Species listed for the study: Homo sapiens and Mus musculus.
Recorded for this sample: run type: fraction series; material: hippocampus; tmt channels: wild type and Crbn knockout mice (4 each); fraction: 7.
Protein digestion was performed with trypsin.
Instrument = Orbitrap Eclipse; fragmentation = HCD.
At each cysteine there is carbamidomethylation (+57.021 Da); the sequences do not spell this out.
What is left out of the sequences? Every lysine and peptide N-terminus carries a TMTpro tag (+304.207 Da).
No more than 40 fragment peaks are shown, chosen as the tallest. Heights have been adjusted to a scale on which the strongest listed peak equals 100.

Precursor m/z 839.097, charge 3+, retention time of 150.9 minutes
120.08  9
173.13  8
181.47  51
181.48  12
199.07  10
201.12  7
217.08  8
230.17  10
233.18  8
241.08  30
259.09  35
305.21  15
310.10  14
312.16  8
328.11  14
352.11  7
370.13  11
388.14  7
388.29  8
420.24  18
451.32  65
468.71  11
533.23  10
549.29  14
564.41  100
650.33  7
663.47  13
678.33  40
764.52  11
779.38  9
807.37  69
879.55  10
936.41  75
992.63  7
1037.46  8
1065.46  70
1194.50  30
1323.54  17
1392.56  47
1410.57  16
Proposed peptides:
#1 DEEEEEEESILDTVLK, 99%
Monoisotopic mass: 2514.2722 Da; Bond coverage: 15 of 15; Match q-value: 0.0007; From protein: Complexin-2 (CPLX2, Q6PUV4); Protein positions: 107-122; Precursor neutral mass: 2514.269 Da; Residues whose order the peaks leave open: none
Matched peaks: 173.13: internal SI-CO | 199.07: internal ES-H2O | 201.12: internal SI | 217.08: internal ES | 241.08: internal EE-H2O | 259.09: internal EE | 305.21: cleaved tag | 370.13: internal EEE-H2O | 388.14: internal EEE | 420.24: b1 | 451.32: y1 | 549.29: b2 | 564.41: y2 | 650.33: a3 | 663.47: y3 | 678.33: b3 | 764.52: y4 | 779.38: a4 | 807.37: b4 | 879.55: y5 | 936.41: b5 | 992.63: y6 | 1037.46: a6 | 1065.46: b6 | 1194.50: b7 | 1323.54: b8 | 1392.56: b9-H2O | 1410.57: b9